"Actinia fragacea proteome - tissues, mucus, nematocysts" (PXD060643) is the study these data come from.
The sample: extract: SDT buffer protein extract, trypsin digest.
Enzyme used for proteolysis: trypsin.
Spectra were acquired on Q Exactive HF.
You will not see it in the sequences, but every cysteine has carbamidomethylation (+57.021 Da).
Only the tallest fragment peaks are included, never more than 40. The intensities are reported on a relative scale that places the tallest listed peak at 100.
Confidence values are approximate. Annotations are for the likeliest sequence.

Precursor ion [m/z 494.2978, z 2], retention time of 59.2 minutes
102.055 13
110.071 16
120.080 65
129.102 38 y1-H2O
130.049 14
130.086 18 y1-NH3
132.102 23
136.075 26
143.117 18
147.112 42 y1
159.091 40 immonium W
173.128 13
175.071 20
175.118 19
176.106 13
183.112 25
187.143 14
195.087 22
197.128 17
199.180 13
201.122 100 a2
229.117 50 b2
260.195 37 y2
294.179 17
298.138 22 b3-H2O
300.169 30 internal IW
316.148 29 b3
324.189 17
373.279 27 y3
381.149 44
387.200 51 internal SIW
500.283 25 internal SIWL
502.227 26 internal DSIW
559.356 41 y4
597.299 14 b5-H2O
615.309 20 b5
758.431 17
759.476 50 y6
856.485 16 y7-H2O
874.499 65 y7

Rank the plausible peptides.
1. IDSIWLIK | 99%

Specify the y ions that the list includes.
y1, y2, y3, y4, y6 and y7.

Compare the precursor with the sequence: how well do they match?
The m/z calculates to 494.2973, so the error is +1.0 ppm.

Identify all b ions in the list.
b2, b3 and b5.

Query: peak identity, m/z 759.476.
The peak at m/z 759.476 is y6: the last 6 residues (SIWLIK), charge 1+.